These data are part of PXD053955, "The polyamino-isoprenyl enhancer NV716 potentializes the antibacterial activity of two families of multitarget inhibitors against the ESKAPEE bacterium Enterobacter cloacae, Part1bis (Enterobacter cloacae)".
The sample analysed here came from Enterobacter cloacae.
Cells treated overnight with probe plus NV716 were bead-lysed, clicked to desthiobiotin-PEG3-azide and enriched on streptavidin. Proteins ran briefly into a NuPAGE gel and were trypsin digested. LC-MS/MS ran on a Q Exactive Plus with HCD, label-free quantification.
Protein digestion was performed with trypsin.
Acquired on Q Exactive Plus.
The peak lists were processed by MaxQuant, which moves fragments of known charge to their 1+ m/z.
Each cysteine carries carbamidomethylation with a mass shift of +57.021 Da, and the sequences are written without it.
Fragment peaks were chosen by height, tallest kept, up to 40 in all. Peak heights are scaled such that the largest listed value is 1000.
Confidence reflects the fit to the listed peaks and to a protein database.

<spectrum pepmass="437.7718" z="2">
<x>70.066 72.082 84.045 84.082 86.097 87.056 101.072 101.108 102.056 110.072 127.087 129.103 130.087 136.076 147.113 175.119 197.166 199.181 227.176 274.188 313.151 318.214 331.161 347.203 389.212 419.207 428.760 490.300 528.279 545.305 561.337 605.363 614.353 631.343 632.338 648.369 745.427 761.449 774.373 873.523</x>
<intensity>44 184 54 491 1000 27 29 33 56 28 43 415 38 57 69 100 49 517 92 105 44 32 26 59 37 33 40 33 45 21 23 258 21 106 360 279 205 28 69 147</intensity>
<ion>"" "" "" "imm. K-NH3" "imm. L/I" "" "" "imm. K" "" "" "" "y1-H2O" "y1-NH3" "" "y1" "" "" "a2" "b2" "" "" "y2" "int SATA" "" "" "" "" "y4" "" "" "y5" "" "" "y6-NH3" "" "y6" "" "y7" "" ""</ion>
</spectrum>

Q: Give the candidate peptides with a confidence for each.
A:
* IISATAK[Carbamyl]K - 90%

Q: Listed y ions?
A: y1, y2, y4, y5, y6 and y7.

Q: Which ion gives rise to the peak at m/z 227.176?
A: The peak at m/z 227.176 is assigned to b2, which represents the first 2 residues (II), charge 1+.

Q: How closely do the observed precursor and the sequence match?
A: That is an error of +0.8 ppm, since the calculated m/z is 437.7715.